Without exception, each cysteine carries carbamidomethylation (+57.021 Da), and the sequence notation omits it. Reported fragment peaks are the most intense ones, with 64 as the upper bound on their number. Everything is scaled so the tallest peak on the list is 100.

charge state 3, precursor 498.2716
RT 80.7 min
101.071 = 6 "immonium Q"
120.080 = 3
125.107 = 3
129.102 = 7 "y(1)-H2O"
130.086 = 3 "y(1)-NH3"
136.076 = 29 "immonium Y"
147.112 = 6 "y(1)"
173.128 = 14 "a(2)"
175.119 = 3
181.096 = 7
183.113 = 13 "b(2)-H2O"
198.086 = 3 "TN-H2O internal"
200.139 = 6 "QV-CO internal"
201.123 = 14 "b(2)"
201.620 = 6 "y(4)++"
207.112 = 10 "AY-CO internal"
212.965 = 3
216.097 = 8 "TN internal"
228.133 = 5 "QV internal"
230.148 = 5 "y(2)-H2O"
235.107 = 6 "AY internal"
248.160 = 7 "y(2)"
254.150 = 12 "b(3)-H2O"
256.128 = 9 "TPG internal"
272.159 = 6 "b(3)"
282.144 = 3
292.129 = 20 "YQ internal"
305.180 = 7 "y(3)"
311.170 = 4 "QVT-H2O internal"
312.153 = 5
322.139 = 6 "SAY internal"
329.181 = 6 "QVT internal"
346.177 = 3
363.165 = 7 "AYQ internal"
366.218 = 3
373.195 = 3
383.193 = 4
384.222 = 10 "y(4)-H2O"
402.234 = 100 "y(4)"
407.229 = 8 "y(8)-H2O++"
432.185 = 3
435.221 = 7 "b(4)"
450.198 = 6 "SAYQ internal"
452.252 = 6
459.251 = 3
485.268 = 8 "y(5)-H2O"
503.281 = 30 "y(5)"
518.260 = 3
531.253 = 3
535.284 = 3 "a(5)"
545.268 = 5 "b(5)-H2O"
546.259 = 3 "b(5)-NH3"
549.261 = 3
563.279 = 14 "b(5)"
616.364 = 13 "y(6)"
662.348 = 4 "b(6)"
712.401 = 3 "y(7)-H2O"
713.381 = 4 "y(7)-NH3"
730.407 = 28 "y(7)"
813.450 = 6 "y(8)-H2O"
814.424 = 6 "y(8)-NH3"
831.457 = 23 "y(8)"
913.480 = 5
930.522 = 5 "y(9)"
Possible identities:
* LSAYQVTNLTPGTK [99%]
Mods: none; Chemical formula: C66H109N17O22; Share of listed intensity explained: 89%; Bonds covered: 12 of 13; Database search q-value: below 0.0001; Protein match: Uroplakin-2 (Upk2, P38575); Residues: 101-114; Neutral mass: 1491.793 Da

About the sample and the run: The sample was obtained from Mus musculus. Experimental condition: genotype: wild type; material: bladder; extract: integral membrane fraction (carbonate-extracted); time: adult. Protein cleavage by trypsin.